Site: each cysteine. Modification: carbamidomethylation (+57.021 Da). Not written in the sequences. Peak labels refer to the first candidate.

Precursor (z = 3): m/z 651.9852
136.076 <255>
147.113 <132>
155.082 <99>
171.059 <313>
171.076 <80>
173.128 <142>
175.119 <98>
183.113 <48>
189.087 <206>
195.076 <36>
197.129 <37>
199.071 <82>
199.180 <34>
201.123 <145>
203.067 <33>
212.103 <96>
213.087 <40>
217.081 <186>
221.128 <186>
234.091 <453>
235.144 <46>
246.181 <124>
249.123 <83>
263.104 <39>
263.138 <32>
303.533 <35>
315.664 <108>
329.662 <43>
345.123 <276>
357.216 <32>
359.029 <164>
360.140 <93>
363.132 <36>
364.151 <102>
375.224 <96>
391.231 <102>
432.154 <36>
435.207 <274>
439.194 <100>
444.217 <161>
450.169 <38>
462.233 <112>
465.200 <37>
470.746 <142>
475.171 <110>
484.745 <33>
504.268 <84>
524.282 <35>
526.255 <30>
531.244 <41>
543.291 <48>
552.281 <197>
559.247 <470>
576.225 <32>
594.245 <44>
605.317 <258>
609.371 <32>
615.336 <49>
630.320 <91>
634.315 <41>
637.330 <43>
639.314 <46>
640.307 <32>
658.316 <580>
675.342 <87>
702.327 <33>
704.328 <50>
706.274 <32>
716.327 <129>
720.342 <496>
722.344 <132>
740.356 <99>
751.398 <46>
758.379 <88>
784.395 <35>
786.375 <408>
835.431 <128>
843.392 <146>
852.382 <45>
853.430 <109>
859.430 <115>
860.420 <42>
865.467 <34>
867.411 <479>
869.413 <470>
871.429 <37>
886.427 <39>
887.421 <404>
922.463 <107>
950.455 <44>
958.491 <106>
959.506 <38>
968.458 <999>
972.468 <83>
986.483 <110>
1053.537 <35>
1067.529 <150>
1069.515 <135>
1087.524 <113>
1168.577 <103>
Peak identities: {"147.113": "y1", "246.181": "y2", "375.224": "y3", "504.268": "y4", "605.317": "y5", "720.342": "y6", "867.411": "y7", "968.458": "y8", "1067.529": "y9", "1168.577": "y10", "217.081": "b2", "559.247": "b5", "658.316": "b6", "329.662": "b6 2+", "786.375": "b7", "887.421": "b8", "444.217": "b8 2+", "986.483": "b9", "357.216": "y3-H2O", "702.327": "y6-H2O", "950.455": "y8-H2O", "199.071": "b2-H2O", "640.307": "b6-H2O", "869.413": "b8-H2O", "435.207": "b8-H2O 2+", "484.745": "b9-H2O 2+", "189.087": "a2", "630.320": "a6", "758.379": "a7", "859.430": "a8", "958.491": "a9", "173.128": "int(TV-CO)", "183.113": "int(TV-H2O)", "201.123": "int(TV)", "221.128": "int(TF-CO)", "249.123": "int(TF)", "263.104": "int(FD)", "360.140": "int(TEE)", "364.151": "int(TFD)", "465.200": "int(TFDT)", "475.171": "int(DTEE)"}
Possible identities:
- DTRGEVQTVTFDTEEVK 99%
Precursor error: +0.5 ppm
Cleavages seen: 13 of 16
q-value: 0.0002
From protein: Collagen alpha-1(XII) chain (COL12A1, Q99715)
Position in protein: 2625-2641

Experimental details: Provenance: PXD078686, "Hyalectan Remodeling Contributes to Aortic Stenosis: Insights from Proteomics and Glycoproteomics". The sample was sourced from Homo sapiens. Sample details: material: aortic valve leaflet; extract: 4 M guanidine hydrochloride extract (core matrisome), deglycosylated. Proteolysis: trypsin. Spectra were acquired by HCD fragmentation; the instrument was Q Exactive HF.